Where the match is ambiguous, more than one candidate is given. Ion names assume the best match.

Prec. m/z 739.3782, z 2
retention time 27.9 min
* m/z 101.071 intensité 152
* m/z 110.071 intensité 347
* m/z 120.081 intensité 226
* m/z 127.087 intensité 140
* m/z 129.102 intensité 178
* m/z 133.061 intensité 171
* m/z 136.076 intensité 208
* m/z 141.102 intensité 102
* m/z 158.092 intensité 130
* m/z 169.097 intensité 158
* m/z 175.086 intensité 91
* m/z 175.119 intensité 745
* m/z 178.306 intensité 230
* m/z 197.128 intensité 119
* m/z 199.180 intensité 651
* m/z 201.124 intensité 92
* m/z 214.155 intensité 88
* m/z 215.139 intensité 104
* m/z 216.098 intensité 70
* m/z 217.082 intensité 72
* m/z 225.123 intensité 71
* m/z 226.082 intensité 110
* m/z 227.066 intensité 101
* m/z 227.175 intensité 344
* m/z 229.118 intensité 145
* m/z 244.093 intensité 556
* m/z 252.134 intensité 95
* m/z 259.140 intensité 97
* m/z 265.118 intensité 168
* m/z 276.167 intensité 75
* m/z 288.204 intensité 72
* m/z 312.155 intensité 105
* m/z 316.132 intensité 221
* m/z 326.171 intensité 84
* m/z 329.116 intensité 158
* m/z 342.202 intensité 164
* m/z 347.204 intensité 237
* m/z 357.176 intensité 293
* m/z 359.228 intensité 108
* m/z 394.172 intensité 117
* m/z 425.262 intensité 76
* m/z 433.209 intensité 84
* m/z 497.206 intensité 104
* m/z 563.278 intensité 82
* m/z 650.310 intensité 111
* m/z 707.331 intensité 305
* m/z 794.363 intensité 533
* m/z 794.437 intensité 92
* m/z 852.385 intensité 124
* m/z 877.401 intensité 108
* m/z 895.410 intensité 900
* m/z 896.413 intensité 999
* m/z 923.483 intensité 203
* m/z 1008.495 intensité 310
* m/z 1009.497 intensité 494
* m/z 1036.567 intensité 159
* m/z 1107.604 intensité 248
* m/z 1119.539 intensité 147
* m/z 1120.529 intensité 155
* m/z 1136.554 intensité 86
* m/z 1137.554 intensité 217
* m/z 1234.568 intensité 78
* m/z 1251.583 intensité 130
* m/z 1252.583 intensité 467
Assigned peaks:
  175.119 y1 +R
  276.167 y2 +T
  347.204 y3 +A
  563.278 y5 +SE
  650.310 y6 +S
  707.331 y7 +G
  794.363 y8 +S
  895.410 y9 +T
  1008.495 y10 +L
  1136.554 y11 +Q
  1251.583 y12 +D
  227.175 b2 +IL
  342.202 b3 +D
  158.092 y1-NH3
  259.140 y2-NH3
  877.401 y9-H2O
  199.180 a2
  357.176 int(LDQ)
  101.071 immonium Q
  896.413 y9 isotope
Top hit: ILDQLTSGSSEATR
Est. probability: 99%
Formula: C60H104N18O25
Calculated mass: 1476.7420 Da
Error: -0.1 ppm
Explained intensity: 47%
Cleavages seen: 11 of 13
Source protein: Peptidase M14 domain-containing protein (O3P69_008811, A0AAW0TRR6)
Location: 186-199
Specificity: one end was not made by the enzyme

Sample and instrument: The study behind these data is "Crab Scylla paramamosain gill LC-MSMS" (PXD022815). Derived from Scylla paramamosain. Proteins were proteolysed with trypsin. Mass spectrometer: Orbitrap Fusion Lumos. Fragmentation method: HCD.